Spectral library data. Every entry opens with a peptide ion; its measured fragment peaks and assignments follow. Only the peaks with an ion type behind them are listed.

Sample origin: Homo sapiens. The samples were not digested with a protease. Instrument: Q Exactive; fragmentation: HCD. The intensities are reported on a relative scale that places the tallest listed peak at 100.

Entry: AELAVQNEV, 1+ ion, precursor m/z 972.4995
72.082   13 [immonium V], 86.097   20 [immonium L/I], 201.088   21 [b2], 228.134   19 [internal VQ], 243.109   18 [internal QN], 244.093   15 [internal NE], 284.197   12 [internal LAV], 314.171   60 [b3], 342.175   12 [internal VQN], 357.215   12 [a4]
361.171   17 [y3], 372.149   24 [internal QNE], 385.208   100 [b4], 456.283   22 [a5], 471.220   68 [y4-H2O], 472.206   21 [y4-NH3], 484.277   56 [b5], 489.231   46 [y4], 588.301   16 [y5], 709.353   17 [b7-NH3]
838.395   15 [b8-NH3], 855.421   32 [b8]
Estimated probability: 0.99

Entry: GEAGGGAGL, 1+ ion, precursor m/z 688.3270
86.097   18 [immonium L/I], 186.088   12 [internal AGG], 187.071   17 [b2], 189.124   21 [y2], 243.109   58 [internal AGGG], 258.108   24 [b3], 260.161   10 [y3], 315.128   13 [b4], 317.182   17 [y4], 354.141   28 [b5-H2O]
372.150   15 [b5], 374.203   26 [y5], 401.179   9 [a6], 411.162   33 [b6-H2O], 429.172   33 [b6], 431.225   38 [y6], 472.216   36 [a7], 482.199   100 [b7-H2O], 500.210   57 [b7], 502.262   40 [y7]
539.222   31 [b8-H2O], 557.231   20 [b8], 670.315   36 [precursor-H2O]
Estimated probability: 0.99

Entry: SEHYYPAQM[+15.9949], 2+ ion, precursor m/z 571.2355
84.045   12 [immonium E-H2O], 101.072   16 [immonium Q], 110.072   20 [immonium H], 136.076   9 [immonium Y], 166.053   100 [y1], 267.109   9 [internal EH], 276.102   20 [y2-H2O], 277.085   36 [y2-NH3], 294.111   14 [y2], 297.157   9 [internal PAQ]
354.140   21 [b3], 389.164   10 [b6++], 445.174   13 [y4-NH3], 462.201   22 [y4], 489.210   9 [a4], 517.205   48 [b4], 652.270   13 [a5], 680.267   55 [b5], 848.360   24 [b7], 976.414   14 [b8]
Estimated probability: 0.99